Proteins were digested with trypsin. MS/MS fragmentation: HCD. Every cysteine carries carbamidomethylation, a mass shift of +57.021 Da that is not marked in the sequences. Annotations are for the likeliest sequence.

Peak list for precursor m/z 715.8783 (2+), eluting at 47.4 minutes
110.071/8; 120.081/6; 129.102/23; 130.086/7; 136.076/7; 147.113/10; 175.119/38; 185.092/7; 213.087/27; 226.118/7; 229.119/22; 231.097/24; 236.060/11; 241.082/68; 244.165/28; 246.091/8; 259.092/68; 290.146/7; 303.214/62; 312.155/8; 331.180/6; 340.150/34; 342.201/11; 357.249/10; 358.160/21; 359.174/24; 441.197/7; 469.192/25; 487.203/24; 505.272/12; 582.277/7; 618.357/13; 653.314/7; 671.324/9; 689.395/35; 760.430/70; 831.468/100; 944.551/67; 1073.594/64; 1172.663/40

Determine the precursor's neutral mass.
1429.742 Da, which is the difference m/z − 1.00728 multiplied by 2.

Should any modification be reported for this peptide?
Yes, it is modified: acetylation on the N-terminus.

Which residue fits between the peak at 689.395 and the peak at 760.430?
The step is 71.035; alanine (A) has residue mass 71.037 and matches it.

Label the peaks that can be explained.
175.119 y1, 303.214 y2, 505.272 y4, 618.357 y5, 689.395 y6, 760.430 y7, 831.468 y8, 944.551 y9, 1073.594 y10, 1172.663 y11, 259.092 b2, 358.160 b3, 487.203 b4, 671.324 b6, 241.082 b2-H2O, 340.150 b3-H2O, 469.192 b4-H2O, 582.277 b5-H2O, 653.314 b6-H2O, 231.097 a2, 229.119 int(EV), 342.201 int(VEL)

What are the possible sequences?
(+42.01)-SEVELAAALSDKR - high

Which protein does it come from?
Lamin-B2 (LMNB2, Q03252), residues 159 to 171.

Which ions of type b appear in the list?
b2, b3, b4 and b6.